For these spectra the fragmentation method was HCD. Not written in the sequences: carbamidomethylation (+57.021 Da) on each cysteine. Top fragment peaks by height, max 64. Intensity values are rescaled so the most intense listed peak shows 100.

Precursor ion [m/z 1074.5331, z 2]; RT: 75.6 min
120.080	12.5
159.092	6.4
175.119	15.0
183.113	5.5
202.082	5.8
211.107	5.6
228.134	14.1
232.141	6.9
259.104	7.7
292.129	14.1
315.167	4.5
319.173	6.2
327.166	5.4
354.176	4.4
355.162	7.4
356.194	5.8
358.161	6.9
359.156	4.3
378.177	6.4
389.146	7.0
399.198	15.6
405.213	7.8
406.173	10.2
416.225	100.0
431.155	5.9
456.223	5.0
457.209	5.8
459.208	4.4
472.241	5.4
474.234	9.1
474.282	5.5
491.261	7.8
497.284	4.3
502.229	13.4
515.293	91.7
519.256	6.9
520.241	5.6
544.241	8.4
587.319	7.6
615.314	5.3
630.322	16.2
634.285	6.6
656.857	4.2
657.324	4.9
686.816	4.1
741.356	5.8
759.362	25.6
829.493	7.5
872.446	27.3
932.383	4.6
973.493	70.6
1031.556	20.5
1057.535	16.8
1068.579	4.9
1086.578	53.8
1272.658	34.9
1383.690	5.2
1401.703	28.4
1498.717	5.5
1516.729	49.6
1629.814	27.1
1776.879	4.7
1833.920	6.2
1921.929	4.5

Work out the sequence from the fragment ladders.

Precursor neutral mass is 2147.052 Da (m/z 1074.5331, charge state 2+).

y series, read from the C-terminus, beginning at water plus a proton (19.018):
y1 175.119: +156.101 = R
y2 232.141: +57.022 = G
y3 319.173: +87.032 = S
y4 416.225: +97.052 = P
y5 515.293: +99.068 = V
y6 630.322: +115.029 = D
y7 759.362: +129.040 = E
y8 872.446: +113.084 = L/I
y9 973.493: +101.047 = T
y10 1086.578: +113.085 = L/I
y11 1272.658: +186.080 = W
y12 1401.703: +129.045 = E
y13 1516.729: +115.026 = D
y14 1629.814: +113.085 = L/I
y15 1776.879: +147.065 = F
Gap between the last y ion and the whole peptide (MH+): 371.18 = a gap, not read here

b ladder from the N-terminus, baseline proton = 1.007:
b2 228.134: +227.127 = maybe A + R, or L/I + N, or Q + V; order not shown
b3 315.167: +87.033 = S
b5 519.256: +204.089 = maybe F + G; order not shown

From b 315.167, y 1776.879 and the neutral mass: 57.02 = G

Combined: (227.127 Da)SGFLDEWLTLEDVPSGR. These steps give only the mass of each gap. L is written for L/I.

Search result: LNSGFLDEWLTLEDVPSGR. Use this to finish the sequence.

LN accounts for the 227.127 gap (calc. 227.127).
Peptide mass: 2147.053 Da (calculated).

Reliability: high, 99%
Fragment assignments:
120.080: imm F
159.092: imm W
175.119: y1
202.082: internal NS
211.107: b2-NH3
228.134: b2
232.141: y2
259.104: internal NSG
292.129: internal SGF
315.167: b3
319.173: y3
354.176: b4-H2O
355.162: b4-NH3
358.161: internal LDE
399.198: y4-NH3
405.213: internal SGFL
406.173: internal NSGF
416.225: y4
431.155: internal DEW
459.208: internal TLED
491.261: a5
497.284: y5-H2O
502.229: b5-NH3
515.293: y5
519.256: b5
544.241: internal LDEW
615.314: b6-NH3
630.322: y6
741.356: y7-H2O
759.362: y7
872.446: y8
973.493: y9
1086.578: y10
1272.658: y11
1383.690: y12-H2O
1401.703: y12
1498.717: y13-H2O
1516.729: y13
1629.814: y14
1776.879: y15